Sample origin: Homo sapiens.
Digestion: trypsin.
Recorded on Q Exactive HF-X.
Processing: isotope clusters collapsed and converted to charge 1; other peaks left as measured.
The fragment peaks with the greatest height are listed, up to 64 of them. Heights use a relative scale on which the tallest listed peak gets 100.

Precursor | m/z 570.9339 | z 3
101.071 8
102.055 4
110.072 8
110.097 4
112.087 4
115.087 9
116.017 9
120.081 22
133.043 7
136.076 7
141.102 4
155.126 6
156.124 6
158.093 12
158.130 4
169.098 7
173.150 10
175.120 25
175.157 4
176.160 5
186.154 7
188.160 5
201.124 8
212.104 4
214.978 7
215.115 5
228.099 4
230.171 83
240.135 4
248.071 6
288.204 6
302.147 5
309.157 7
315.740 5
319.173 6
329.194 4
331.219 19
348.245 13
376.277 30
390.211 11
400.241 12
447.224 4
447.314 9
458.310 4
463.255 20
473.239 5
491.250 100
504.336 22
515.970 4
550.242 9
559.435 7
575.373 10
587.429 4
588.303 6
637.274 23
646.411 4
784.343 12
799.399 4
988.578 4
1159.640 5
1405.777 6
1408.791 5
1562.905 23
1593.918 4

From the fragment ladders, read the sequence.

Neutral mass 1709.780 Da (precursor m/z 570.9339, 3+).

y series read C-terminus first; origin at water plus a proton (19.018):
y1 175.120: +156.102 = R
y3 319.173: +144.053 = possibly G + S (order not shown)
y4 390.211: +71.038 = A
y5 550.242: +160.031 = C(+57.02)
y6 637.274: +87.032 = S
y7 784.343: +147.069 = F
Difference between MH+ and the last y ion: 926.44 = residues left unassigned

b series from the N-terminal end, starting value H+ (1.007):
b1 331.219: +330.212 = T with the terminal +229.16
b2 491.250: +160.031 = C(+57.02)
b3 588.303: +97.053 = P
b5 799.399: +211.096 = possibly N + P (order not shown)

Joining the ladders at b 799.399 and y 784.343: 128.05 = Q

Combined: (+229.16)-TC(+57.02)P[211.096 Da]QFSC(+57.02)A[144.053 Da]R. These steps give only the mass of each gap.

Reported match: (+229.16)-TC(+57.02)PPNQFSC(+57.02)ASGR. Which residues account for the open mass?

211.096 = PN (calculated 211.096)
144.053 = SG (calculated 144.053)
Peptide mass: 1709.782 Da (calculated).

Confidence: 99%
Marked peaks: y1 +R (175.120), y3 +SG (319.173), y4 +A (390.211), y5 +C(+57.02) (550.242), y6 +S (637.274), y7 +F (784.343), b1 +(+229.16)-T (331.219), b2 +C(+57.02) (491.250), b3 +P (588.303), b5 +PN (799.399), y1-NH3 (158.093), y2-NH3 (215.115), y3-NH3 (302.147), b2-H2O (473.239), a2 (463.255), int(PPN) (309.157), Imm-Q (101.071), Imm-R-NH3 (112.087), Imm-F (120.081), Imm-C(cam) (133.043), cleaved tag (230.171)